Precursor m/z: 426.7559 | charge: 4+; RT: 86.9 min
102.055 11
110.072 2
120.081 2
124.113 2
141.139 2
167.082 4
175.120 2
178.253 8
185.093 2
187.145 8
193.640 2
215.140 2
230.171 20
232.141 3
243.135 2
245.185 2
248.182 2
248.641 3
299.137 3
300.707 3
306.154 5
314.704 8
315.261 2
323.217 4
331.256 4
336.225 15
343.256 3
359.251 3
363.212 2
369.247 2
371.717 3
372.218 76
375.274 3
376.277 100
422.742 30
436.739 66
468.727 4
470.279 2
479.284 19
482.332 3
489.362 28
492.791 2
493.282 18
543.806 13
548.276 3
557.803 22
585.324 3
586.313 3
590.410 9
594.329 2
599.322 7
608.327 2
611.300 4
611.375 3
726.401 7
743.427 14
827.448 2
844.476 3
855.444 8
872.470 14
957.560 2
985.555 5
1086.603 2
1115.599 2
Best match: [+229.1629]-RLEDELETLK[+229.1629]
ID confidence: confident
Mods: a TMT 6/10/11-plex tag on the N-terminus and a TMT 6/10/11-plex tag on K10
Theoretical neutral mass: 1702.9871 Da
Matched intensity: 73%
From protein: Transcription elongation factor GreA (greA, B8FZE7)
Protein positions: 15-24
Order not fixed by the main ion series: L2-E3
Assigned peaks:
102.055 11 immonium E
110.072 2 ?
120.081 2 ?
124.113 2 ?
141.139 2 ?
167.082 4 ?
175.120 2 ?
178.253 8 ?
185.093 2 ?
187.145 8 internal-TL-CO
193.640 2 b1²⁺
215.140 2 internal-TL
230.171 20 whole tag
232.141 3 ?
243.135 2 internal-LE
245.185 2 y2²⁺
248.182 2 ?
248.641 3 ?
299.137 3 ?
300.707 3 ?
306.154 5 ?
314.704 8 b3²⁺
315.261 2 ?
323.217 4 ?
331.256 4 ?
336.225 15 ?
343.256 3 ?
359.251 3 y1-NH3
363.212 2 b4-H2O²⁺
369.247 2 ?
371.717 3 ?
372.218 76 b4²⁺
375.274 3 ?
376.277 100 y1
422.742 30 ?
436.739 66 b5²⁺
468.727 4 ?
470.279 2 ?
479.284 19 ?
482.332 3 b2-NH3
489.362 28 y2
492.791 2 ?
493.282 18 b6²⁺
543.806 13 ?
548.276 3 ?
557.803 22 b7²⁺
585.324 3 ?
586.313 3 ?
590.410 9 y3
594.329 2 y8-H2O²⁺
599.322 7 b8-H2O²⁺
608.327 2 b8²⁺
611.300 4 ?
611.375 3 b3-NH3
726.401 7 b4-NH3
743.427 14 b4
827.448 2 ?
844.476 3 a5
855.444 8 b5-NH3
872.470 14 b5
957.560 2 a6
985.555 5 b6
1086.603 2 ?
1115.599 2 ?

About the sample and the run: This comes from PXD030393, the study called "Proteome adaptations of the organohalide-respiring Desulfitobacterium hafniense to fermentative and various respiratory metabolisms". The sample material stems from Desulfitobacterium hafniense DCB-2. Protein digestion was performed with trypsin. Recorded with HCD fragmentation (instrument: Orbitrap Fusion Lumos).